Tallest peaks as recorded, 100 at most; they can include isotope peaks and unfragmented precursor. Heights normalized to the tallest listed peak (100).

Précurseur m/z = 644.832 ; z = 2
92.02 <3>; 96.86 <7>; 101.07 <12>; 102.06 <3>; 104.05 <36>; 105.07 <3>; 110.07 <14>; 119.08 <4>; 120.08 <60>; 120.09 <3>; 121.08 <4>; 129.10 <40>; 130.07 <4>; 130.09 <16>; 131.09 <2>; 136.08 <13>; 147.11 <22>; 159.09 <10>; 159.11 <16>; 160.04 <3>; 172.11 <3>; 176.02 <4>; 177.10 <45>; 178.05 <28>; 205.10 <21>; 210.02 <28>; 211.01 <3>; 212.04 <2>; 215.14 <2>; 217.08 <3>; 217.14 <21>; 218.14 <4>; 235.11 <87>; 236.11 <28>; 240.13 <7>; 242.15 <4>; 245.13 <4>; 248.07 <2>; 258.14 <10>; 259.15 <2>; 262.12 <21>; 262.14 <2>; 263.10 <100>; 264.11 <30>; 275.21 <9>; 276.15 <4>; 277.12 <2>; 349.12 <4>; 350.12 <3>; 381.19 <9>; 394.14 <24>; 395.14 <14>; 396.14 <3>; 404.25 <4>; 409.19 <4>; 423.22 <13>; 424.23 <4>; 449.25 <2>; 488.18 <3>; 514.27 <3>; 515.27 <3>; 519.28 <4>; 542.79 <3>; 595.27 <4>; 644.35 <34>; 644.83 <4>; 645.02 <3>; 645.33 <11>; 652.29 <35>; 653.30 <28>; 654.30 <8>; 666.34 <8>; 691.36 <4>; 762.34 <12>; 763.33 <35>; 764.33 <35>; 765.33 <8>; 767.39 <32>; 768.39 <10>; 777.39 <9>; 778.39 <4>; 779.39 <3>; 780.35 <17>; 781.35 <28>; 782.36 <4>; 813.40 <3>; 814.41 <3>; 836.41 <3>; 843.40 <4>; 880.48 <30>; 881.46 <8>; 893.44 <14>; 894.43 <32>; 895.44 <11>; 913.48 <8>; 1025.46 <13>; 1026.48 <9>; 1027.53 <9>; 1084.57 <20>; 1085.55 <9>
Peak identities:
  147.11 y1 +K
  275.21 y2 +K
  404.25 y3 +E
  519.28 y4 +D
  666.34 y5 +F
  767.39 y6 +T
  880.48 y7 +I
  514.27 y8^2 +F
  1084.57 y9 +G
  542.79 y9^2
  205.10 b2 +GF
  262.12 b3 +G
  409.19 b4 +F
  129.10 y1-18
  130.09 y1-17
  177.10 a2
  381.19 a4
  644.83 precursor^2
  102.06 imm. E
  120.08 imm. F
  121.08 imm. F M+1
  131.09 y1-17 M+1
  768.39 y6 M+1
Interpretation: GFGFITFDEKK
Certainty: 99%
PTMs: none | Theoretical neutral mass: 1287.6499 Da | Intensity explained: 27% | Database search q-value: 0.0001 | Observed mass: 1287.649 Da
Another precursor seems to contribute: DFMIQGGDFEK, charge 2, m/z 643.79; its peaks: b2 263.10, y2 276.15, b3 394.14, y3 423.22, y5 595.27, y6 652.29, y7 780.35, y8 893.44

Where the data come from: Material from Arabidopsis thaliana was analysed. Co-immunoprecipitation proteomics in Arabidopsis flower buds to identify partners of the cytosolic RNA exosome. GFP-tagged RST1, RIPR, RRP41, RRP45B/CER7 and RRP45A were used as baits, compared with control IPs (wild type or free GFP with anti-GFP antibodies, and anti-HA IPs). Conditions of this sample: strain: Col-0; material: flower buds. The protease used was trypsin. Mass spectrometer used: Q Exactive.